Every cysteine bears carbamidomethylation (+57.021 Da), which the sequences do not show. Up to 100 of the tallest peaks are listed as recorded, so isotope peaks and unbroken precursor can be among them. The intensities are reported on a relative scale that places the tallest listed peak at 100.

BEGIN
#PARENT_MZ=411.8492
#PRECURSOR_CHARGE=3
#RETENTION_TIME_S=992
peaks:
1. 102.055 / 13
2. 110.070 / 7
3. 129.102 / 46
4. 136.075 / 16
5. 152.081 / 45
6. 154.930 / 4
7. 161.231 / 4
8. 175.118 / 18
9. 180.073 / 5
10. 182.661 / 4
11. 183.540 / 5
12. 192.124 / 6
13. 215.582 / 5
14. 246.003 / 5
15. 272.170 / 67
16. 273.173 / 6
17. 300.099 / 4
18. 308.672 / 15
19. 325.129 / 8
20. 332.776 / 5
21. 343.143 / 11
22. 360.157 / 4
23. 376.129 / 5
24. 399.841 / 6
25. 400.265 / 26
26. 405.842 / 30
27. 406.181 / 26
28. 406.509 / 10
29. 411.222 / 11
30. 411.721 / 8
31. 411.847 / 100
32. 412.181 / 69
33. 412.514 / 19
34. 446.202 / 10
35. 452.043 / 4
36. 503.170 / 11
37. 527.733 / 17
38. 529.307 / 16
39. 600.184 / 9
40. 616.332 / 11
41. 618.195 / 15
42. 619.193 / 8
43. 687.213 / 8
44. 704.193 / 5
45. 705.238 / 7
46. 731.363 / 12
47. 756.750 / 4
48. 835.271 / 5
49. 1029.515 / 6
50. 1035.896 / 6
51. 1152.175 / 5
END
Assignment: (ac)-HYCDSEKPR
P(correct): 99%
Lower-ranked matches: none in contention
Chemical formula: C51H76N16O18S
Calculated monoisotopic mass: 1232.5244 Da
Precursor error: +1.1 ppm
Taxon: Homo sapiens
Neutral mass: 1232.526 Da
Fragment matches: 102.055 -> immonium E | 110.070 -> immonium H | 136.075 -> immonium Y | 152.081 -> a1 | 175.118 -> y1 | 180.073 -> b1 | 192.124 -> y3-NH3^2+ | 272.170 -> y2 | 273.173 -> y2 M+1 | 308.672 -> y5^2+ | 325.129 -> b2-H2O | 343.143 -> b2 | 400.265 -> y3 | 405.842 -> prec-H2O^3+ | 411.847 -> prec^3+ | 412.181 -> prec^3+ M+1 | 412.514 -> prec^3+ M+2 | 446.202 -> y7^2+ | 503.170 -> b3 | 527.733 -> y8^2+ | 529.307 -> y4 | 600.184 -> b4-H2O | 616.332 -> y5 | 618.195 -> b4 | 619.193 -> b4 M+1 | 687.213 -> b5-H2O | 705.238 -> b5 | 731.363 -> y6

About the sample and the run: The sample was sourced from Homo sapiens. The digestion used trypsin. The technique used to fragment the peptides was HCD.